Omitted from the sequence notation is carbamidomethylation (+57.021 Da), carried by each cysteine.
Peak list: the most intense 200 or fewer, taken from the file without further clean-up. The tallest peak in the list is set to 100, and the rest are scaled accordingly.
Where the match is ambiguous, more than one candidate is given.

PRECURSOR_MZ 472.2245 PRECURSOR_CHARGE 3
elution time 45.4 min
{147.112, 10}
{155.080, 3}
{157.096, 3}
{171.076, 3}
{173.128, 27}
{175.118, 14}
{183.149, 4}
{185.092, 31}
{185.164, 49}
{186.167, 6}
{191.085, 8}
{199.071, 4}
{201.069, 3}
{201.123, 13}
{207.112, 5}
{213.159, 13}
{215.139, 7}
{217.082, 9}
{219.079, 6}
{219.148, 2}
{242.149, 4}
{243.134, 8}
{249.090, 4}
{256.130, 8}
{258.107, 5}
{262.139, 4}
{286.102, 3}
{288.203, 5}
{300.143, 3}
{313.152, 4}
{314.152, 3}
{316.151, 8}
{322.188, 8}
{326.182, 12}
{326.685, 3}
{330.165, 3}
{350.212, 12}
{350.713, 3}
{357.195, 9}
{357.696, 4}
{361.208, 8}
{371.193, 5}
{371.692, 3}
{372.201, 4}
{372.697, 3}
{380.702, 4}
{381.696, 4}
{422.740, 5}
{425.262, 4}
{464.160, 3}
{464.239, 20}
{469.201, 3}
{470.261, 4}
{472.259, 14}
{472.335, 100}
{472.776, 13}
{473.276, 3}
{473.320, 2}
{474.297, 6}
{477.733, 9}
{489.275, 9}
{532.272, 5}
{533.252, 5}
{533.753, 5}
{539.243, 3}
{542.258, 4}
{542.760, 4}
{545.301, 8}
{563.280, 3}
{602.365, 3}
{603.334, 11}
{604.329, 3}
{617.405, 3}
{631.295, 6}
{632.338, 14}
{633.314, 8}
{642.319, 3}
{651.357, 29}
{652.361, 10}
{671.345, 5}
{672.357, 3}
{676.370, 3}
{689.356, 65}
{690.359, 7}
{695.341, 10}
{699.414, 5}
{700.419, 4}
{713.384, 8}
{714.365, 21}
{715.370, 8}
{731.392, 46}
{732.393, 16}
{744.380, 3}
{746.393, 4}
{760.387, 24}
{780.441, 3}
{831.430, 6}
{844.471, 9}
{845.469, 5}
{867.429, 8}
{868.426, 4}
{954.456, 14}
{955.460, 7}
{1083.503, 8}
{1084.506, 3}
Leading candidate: MSLESSEPEHIR 99%
Modified residues: none
Elemental formula: C58H95N17O22S
Precursor mass error: -2.9 ppm
Share of listed intensity explained: 18%
Bond coverage: 9 of 11
Neutral mass: 1413.652 Da
Order taken from the database: S6-E7, P8-E9
Peak assignments: [(175.118, "y1"), (191.085, "a2"), (201.069, "b2-H2O"), (219.079, "b2"), (288.203, "y2"), (326.182, "y5++"), (326.685, "y5++ iso1"), (381.696, "y6-H2O++"), (425.262, "y3"), (477.733, "y8++"), (533.252, "y9-H2O++"), (533.753, "y9-H2O++ iso1"), (542.258, "y9++"), (542.760, "y9++ iso1"), (633.314, "y11-H2O++"), (642.319, "y11++"), (651.357, "y5"), (652.361, "y5 iso1"), (867.429, "y7"), (868.426, "y7 iso1"), (954.456, "y8"), (955.460, "y8 iso1"), (1083.503, "y9"), (1084.506, "y9 iso1")]
Apparently also in the isolation window: VIQEIVDK/2 at m/z 472.27, with y1 147.112, b2 213.159, y2 262.139, y3 361.208, b4 470.261, y5 603.334, y6 731.392, y7 844.471

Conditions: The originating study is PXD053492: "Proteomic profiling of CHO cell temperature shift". The origin of the sample is Cricetulus griseus. Recorded for this sample: strain: CHO-K1 (monoclonal antibody producing); material: cells; medium: SFM-II; treatment: temperature shift to 31 °C. Cleavage enzyme: trypsin. Fragmentation was carried out by HCD, with Orbitrap Eclipse as the instrument.